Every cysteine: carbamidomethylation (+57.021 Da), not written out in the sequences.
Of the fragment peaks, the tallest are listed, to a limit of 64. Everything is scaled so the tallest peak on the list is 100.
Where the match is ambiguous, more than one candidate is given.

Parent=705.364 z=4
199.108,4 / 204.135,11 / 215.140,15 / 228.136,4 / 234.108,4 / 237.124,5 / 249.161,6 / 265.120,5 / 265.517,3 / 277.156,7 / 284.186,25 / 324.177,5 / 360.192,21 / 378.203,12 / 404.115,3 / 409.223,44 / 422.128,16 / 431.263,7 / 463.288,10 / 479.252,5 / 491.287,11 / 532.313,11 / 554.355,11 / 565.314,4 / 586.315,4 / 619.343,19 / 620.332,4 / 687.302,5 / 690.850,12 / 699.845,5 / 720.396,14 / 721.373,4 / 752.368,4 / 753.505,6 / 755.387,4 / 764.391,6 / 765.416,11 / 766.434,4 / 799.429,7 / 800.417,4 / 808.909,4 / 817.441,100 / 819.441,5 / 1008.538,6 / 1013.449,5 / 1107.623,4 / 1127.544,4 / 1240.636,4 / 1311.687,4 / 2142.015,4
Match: LTYLINQDHNVSFALNGTPTSTGGLGK
Match probability: 90%
Modifications: none | Explained intensity: 67% | Bond coverage: 11 of 26 | Order taken from the database: L1-T2, I5-V11, S12-A14, L15-T18, G23-L25, G26-K27
Ion assignments:
199.108,4 = internal TP / 204.135,11 = y2 / 215.140,15 = b2 / 228.136,4 = internal IN / 234.108,4 = unassigned / 237.124,5 = internal TY-CO / 249.161,6 = internal YL-CO / 265.120,5 = internal TY / 265.517,3 = unassigned / 277.156,7 = internal YL / 284.186,25 = unassigned / 324.177,5 = unassigned / 360.192,21 = b3-H2O / 378.203,12 = b3 / 404.115,3 = unassigned / 409.223,44 = y9²⁺ / 422.128,16 = unassigned / 431.263,7 = y5 / 463.288,10 = unassigned / 479.252,5 = y11-H2O²⁺ / 491.287,11 = b4 / 532.313,11 = y6 / 554.355,11 = unassigned / 565.314,4 = unassigned / 586.315,4 = unassigned / 619.343,19 = y7 / 620.332,4 = unassigned / 687.302,5 = unassigned / 690.850,12 = b12-H2O²⁺ / 699.845,5 = unassigned / 720.396,14 = y8 / 721.373,4 = unassigned / 752.368,4 = unassigned / 753.505,6 = unassigned / 755.387,4 = unassigned / 764.391,6 = b13-H2O²⁺ / 765.416,11 = unassigned / 766.434,4 = unassigned / 799.429,7 = y9-H2O / 800.417,4 = y9-NH3 / 808.909,4 = b14²⁺ / 817.441,100 = y9 / 819.441,5 = unassigned / 1008.538,6 = unassigned / 1013.449,5 = unassigned / 1107.623,4 = unassigned / 1127.544,4 = unassigned / 1240.636,4 = unassigned / 1311.687,4 = b11 / 2142.015,4 = unassigned

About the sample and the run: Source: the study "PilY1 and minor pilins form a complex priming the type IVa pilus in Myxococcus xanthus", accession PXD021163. The sample is from Myxococcus xanthus DK 1622. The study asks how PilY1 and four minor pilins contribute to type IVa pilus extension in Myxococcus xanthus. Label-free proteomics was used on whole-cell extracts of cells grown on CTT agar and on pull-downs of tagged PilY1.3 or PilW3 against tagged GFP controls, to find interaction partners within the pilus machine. Recorded for this sample: strain: DK1622 derivative. Cleavage enzyme: trypsin. Spectra were acquired on Q Exactive.